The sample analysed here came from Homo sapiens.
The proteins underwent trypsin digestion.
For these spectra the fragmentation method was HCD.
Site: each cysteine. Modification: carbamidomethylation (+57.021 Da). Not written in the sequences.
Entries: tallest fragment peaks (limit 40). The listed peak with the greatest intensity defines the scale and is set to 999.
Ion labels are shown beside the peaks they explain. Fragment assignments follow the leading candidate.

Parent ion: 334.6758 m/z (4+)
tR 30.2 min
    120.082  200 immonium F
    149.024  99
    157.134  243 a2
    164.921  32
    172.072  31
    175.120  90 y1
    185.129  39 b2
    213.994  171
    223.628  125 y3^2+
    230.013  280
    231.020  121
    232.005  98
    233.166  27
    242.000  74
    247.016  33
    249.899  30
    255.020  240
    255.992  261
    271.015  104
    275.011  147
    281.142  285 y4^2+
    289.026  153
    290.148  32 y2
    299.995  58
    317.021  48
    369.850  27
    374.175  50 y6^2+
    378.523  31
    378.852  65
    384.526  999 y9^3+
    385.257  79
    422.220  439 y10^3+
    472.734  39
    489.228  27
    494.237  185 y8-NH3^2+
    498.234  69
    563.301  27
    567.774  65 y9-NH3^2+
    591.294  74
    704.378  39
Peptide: ALFTRGEDRDR
Certainty: very high
PTMs: none
Elemental formula: C55H90N20O19
Theoretical neutral mass: 1334.6691 Da
Explained intensity: 53%
Backbone bonds with an ion: 7 of 10
Protein: Dual specificity protein phosphatase 6 (DUSP6, Q16828)
Residues: 75-85
Organism: Homo sapiens
Precursor neutral mass: 1334.674 Da
Stretches of unproven order: F3-R5, G6-E7